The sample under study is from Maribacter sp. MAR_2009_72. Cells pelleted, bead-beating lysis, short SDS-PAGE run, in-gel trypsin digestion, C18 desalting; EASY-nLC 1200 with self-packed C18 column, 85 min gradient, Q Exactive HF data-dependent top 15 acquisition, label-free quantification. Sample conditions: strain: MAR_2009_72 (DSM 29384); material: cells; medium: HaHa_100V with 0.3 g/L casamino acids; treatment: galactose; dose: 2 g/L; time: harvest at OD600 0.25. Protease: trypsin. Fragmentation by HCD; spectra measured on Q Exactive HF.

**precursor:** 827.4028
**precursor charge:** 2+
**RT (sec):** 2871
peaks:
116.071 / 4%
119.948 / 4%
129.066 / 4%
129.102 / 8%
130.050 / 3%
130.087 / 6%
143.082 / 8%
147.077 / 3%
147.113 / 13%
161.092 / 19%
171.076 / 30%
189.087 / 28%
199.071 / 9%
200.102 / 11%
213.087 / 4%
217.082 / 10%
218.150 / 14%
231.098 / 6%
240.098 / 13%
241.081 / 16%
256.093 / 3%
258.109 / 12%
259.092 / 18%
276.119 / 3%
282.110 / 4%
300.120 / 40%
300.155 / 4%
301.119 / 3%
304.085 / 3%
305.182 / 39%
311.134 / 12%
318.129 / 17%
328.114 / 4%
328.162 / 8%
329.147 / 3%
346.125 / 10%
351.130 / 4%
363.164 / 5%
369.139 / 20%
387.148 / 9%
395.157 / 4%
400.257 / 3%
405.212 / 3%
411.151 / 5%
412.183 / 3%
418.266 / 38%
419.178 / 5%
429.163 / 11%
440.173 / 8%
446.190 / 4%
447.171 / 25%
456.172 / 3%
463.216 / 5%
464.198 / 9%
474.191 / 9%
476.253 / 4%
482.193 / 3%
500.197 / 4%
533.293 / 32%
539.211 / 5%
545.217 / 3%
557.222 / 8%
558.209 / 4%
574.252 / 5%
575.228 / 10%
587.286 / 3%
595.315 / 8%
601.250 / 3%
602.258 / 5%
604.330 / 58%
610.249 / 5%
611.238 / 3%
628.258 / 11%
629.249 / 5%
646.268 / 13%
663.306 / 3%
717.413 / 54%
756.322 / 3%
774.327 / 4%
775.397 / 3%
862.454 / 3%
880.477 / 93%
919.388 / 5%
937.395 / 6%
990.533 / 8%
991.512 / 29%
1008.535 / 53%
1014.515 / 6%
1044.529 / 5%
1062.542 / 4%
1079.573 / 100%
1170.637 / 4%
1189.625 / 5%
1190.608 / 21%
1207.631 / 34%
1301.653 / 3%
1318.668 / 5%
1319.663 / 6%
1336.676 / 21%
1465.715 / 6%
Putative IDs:
1. TSEEQAQYLADLSAK (confidence 99%)
Molecular formula: C70H112N18O28
Precursor error: +1.0 ppm
Matched intensity: 84%
Bonds covered: 13 of 14
Source protein: Enolase (eno, A0A1H4NCQ0)
Order not shown by the fragments: T1-S2
Ion assignments: [(147.113, "y1"), (218.150, "y2"), (305.182, "y3"), (418.266, "y4"), (533.293, "y5"), (604.330, "y6"), (717.413, "y7"), (880.477, "y8"), (1008.535, "y9"), (1079.573, "y10"), (1207.631, "y11"), (1336.676, "y12"), (1465.715, "y13"), (189.087, "b2"), (318.129, "b3"), (447.171, "b4"), (575.228, "b5"), (646.268, "b6"), (774.327, "b7"), (937.395, "b8"), (129.102, "y1-H2O"), (130.087, "y1-NH3"), (400.257, "y4-H2O"), (990.533, "y9-H2O"), (991.512, "y9-NH3"), (1062.542, "y10-NH3"), (1189.625, "y11-H2O"), (1190.608, "y11-NH3"), (595.315, "y11-H2O²⁺"), (1318.668, "y12-H2O"), (171.076, "b2-H2O"), (300.120, "b3-H2O"), (429.163, "b4-H2O"), (557.222, "b5-H2O"), (558.209, "b5-NH3"), (628.258, "b6-H2O"), (756.322, "b7-H2O"), (161.092, "a2"), (419.178, "a4"), (199.071, "SE-H2O internal"), (200.102, "QA internal"), (217.082, "SE internal"), (231.098, "EE-CO internal"), (240.098, "EQ-H2O internal"), (241.081, "EE-H2O internal"), (258.109, "EQ internal"), (259.092, "EE internal"), (300.155, "LAD internal"), (311.134, "EQA-H2O internal"), (328.114, "SEE-H2O internal"), (328.162, "QAQ internal"), (329.147, "EQA internal"), (346.125, "SEE internal"), (363.164, "AQY internal"), (405.212, "QYL internal"), (463.216, "YLAD internal"), (476.253, "AQYL internal"), (1319.663, "y12-H2O M+1")]